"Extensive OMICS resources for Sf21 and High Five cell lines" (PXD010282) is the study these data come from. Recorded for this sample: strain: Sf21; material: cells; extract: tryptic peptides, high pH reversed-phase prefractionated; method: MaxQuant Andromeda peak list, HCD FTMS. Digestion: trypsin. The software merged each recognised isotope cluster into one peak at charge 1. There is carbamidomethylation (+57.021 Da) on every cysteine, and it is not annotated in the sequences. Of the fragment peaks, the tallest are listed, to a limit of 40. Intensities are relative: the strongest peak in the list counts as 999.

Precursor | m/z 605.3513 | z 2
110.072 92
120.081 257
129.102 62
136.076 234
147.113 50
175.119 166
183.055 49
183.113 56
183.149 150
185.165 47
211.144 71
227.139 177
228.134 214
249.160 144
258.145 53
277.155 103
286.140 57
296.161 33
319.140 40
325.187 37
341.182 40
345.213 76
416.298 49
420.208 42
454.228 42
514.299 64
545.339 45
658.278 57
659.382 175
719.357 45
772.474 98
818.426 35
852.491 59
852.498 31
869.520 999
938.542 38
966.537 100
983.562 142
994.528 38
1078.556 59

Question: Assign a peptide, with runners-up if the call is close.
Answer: [Acetyl]-ALNPLNELKR (prob. 99%)

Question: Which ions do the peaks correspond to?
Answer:
175.119,y1 +R
416.298,y3 +LK
545.339,y4 +E
659.382,y5 +N
772.474,y6 +L
869.520,y7 +P
983.562,y8 +N
227.139,b2 +[Acetyl]-AL
341.182,b3 +N
852.491,y7-NH3
966.537,y8-NH3
183.149,internal PL-CO
211.144,internal PL
228.134,internal LN
325.187,internal LNP
454.228,internal PLNE

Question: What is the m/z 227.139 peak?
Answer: That's b2 at m/z 227.139, in other words the first 2 residues (AL), charge 1+.

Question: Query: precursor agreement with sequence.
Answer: Error +0.3 ppm vs. calculated m/z 605.3511.

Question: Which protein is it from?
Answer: Uncharacterized protein LOC118277042 (LOC118277042, A0A9R0EQS6, Spodoptera frugiperda), residues 2 to 11 (shared; other genes: 1).

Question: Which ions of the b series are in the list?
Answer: b2 and b3.